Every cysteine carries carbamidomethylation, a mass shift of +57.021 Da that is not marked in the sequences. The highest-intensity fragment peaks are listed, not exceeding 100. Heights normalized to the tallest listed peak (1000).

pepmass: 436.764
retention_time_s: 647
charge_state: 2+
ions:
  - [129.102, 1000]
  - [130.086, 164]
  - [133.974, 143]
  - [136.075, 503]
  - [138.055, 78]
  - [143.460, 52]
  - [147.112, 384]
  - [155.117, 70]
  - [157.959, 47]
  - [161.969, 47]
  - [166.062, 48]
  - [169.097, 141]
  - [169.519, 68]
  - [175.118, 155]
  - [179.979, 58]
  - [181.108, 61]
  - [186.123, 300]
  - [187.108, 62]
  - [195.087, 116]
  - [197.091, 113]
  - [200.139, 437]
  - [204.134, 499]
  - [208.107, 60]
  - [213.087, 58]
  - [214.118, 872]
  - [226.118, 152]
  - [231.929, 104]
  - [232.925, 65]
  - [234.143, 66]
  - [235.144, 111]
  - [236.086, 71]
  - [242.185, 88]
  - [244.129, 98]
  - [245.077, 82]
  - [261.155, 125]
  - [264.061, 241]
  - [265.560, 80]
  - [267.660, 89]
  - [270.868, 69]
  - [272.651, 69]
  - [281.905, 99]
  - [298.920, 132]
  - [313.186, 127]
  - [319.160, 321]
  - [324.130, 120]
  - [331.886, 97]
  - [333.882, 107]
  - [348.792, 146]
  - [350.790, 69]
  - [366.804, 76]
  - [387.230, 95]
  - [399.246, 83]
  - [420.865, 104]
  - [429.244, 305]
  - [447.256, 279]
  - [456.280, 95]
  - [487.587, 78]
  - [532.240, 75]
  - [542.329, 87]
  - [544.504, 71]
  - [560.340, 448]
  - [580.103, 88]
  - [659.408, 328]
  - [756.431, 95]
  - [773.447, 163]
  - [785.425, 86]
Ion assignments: y1-H2O = 129.10; y1-NH3 = 130.09; y1 = 147.11; a2 = 186.12; y2-NH3 = 187.11; b2-NH3 = 197.09; y2 = 204.13; b2 = 214.12; int LK = 242.19; int KD = 244.13; b3 = 313.19; y3 = 319.16; y7++ = 387.23; y4-H2O = 429.24; y4 = 447.26; int VLKD = 456.28; y5-H2O = 542.33; y5 = 560.34; y6 = 659.41; y7-NH3 = 756.43; y7 = 773.45
Shortlist:
1. VNVLKDGK (prob. 0.99)
Modified residues: none | Calculated monoisotopic mass: 871.5127 Da | Matched intensity: 55% | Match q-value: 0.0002 | Protein match: Phosphatidylethanolamine N-methyltransferase (CHO2, P05374) | Position in protein: 806-813 | Organism: Saccharomyces cerevisiae | Measured neutral mass: 871.513 Da

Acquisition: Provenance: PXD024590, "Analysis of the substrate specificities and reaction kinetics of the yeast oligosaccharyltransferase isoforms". Material from Saccharomyces cerevisiae was analysed. Sample details: strain: BY4742 derivative; material: purified oligosaccharyltransferase complex; genotype: OST3 complex only (ost6 deletion, OST3 overexpression, OST4-1D4 tag); extract: tryptic peptides, EndoH deglycosylated. The peptides result from digestion with trypsin. These are HCD spectra acquired on Q Exactive.